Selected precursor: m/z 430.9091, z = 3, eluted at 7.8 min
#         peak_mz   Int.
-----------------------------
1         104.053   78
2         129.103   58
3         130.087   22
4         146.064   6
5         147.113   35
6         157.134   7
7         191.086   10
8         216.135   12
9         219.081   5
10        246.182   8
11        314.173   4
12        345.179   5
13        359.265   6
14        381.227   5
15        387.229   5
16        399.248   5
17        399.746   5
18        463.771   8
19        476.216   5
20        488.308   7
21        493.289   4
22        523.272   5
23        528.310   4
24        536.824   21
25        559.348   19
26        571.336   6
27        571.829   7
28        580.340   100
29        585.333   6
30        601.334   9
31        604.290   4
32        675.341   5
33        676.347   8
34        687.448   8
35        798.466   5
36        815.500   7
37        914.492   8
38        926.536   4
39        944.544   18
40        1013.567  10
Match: MSKEQKAELVK [0.99]
Theoretical neutral mass: 1289.7013 Da; Share of listed intensity explained: 87%; Backbone bonds with an ion: 10 of 10; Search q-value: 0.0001; Protein match: Tautomerase (SAMN02745219_03118, A0A1M6LE45); Protein positions: 11-21
Explained peaks:
m/z 580.34: y10++
m/z 104.05: M immonium
m/z 129.10: y1-H2O
m/z 147.11: y1
m/z 130.09: y1-NH3
m/z 536.82: y9++
m/z 559.35: y5
m/z 944.54: y8
m/z 216.14: internal SK
m/z 191.09: a2
m/z 246.18: y2
m/z 687.45: y6
m/z 463.77: y8-H2O++
m/z 571.83: y10-NH3++
m/z 488.31: y4
m/z 815.50: y7
m/z 571.34: y10-H2O++
m/z 359.27: y3
m/z 219.08: b2
m/z 345.18: internal SKE
m/z 476.22: b4
m/z 523.27: b9++
m/z 399.75: y7-NH3++
m/z 387.23: y10+++
m/z 399.25: y7-H2O++
m/z 798.47: y7-NH3
m/z 926.54: y8-H2O
m/z 314.17: internal AEL
m/z 528.31: y9-NH3++

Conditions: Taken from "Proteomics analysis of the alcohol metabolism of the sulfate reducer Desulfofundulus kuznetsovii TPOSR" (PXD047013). Organism of origin: Desulfofundulus sp. TPOSR. Recorded for this sample: strain: TPOSR (DSM 110707); genome: GCF_011393055.1; material: cells; treatment: lactate (20 mM) as electron donor; time: mid-exponential phase. Enzyme used for proteolysis: trypsin. Mass spectrometer: Orbitrap Exploris 480. Fragmentation method: HCD.